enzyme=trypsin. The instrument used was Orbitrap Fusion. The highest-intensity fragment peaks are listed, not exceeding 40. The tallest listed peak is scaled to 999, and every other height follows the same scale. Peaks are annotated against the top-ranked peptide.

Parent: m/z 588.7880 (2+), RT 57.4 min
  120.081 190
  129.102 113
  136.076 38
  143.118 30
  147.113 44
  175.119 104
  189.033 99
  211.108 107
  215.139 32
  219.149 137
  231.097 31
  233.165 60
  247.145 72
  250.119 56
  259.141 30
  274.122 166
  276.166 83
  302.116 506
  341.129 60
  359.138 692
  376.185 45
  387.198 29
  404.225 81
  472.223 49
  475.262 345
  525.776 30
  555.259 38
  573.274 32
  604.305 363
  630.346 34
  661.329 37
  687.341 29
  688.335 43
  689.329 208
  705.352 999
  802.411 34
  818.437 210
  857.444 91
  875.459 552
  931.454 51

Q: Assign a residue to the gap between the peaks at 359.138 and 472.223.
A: The step is 113.085; leucine or isoleucine (L/I) has residue mass 113.084 and matches it.

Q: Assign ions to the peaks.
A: {"y1": 175.119, "y2": 276.166, "y3": 404.225, "y4": 475.262, "y5": 604.305, "y6": 705.352, "y7": 818.437, "y8": 875.459, "b1": 189.033, "b2": 302.116, "b3": 359.138, "b4": 472.223, "b5": 573.274, "y2-NH3": 259.141, "y3-NH3": 387.198, "y6-H2O": 687.341, "y8-H2O": 857.444, "b3-H2O": 341.129, "b5-H2O": 555.259, "a2": 274.122, "internal LT": 215.139, "internal TE": 231.097}

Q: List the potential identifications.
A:
1. (+27.99)-C(+57.02)LGLTEAQTR, 90%